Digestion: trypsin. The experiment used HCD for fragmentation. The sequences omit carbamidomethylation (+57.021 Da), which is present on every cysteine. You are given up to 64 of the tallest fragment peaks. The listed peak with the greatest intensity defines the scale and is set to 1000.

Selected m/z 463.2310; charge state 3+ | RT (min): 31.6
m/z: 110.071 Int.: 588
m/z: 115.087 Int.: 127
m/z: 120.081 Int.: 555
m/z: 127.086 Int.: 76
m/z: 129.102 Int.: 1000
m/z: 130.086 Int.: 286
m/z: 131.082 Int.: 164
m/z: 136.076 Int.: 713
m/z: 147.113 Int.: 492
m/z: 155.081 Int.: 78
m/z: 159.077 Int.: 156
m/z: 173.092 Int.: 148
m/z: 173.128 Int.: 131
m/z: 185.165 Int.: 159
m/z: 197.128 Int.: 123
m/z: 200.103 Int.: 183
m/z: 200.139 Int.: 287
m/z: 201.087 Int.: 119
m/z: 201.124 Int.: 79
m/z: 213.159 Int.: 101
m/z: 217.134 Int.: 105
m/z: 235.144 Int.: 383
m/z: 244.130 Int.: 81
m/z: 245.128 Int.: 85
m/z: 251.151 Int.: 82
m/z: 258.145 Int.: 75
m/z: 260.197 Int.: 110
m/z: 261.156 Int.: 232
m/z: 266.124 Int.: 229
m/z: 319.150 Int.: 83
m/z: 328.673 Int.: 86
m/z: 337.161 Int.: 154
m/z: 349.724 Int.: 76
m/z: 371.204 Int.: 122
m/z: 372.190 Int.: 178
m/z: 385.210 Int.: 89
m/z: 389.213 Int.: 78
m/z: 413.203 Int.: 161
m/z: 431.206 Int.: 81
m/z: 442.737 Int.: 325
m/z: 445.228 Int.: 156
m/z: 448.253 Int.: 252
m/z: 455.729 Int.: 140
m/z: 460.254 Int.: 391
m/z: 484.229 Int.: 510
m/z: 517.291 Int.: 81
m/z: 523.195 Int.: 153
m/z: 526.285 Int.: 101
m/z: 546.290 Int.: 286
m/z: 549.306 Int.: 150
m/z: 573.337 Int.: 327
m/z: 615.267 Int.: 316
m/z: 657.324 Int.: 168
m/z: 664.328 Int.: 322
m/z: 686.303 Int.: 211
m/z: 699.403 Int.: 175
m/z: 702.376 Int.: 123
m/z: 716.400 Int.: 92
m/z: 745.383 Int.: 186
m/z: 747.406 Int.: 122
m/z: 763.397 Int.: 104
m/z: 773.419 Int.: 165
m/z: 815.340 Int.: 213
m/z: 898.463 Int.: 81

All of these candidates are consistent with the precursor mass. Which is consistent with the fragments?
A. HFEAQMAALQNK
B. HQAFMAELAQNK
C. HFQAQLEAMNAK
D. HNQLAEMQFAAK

(B)
Matched b and y ions: 6 for A, 14 for B, 2 for C and 1 for D.

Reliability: 99%
Identified fragments: [(110.071, "H immonium"), (120.081, "F immonium"), (129.102, "y1-18"), (130.086, "y1-17"), (131.082, "y2^2"), (147.113, "y1"), (173.092, "int. AE-28"), (200.103, "int. QA"), (201.087, "int. AE"), (244.130, "y2-17"), (261.156, "y2"), (266.124, "b2"), (319.150, "b3-18"), (337.161, "b3"), (371.204, "y3-18"), (372.190, "y3-17"), (385.210, "int. AELA"), (389.213, "y3"), (460.254, "y4"), (484.229, "b4"), (573.337, "y5"), (615.267, "b5"), (686.303, "b6"), (702.376, "y6"), (773.419, "y7"), (815.340, "b7")]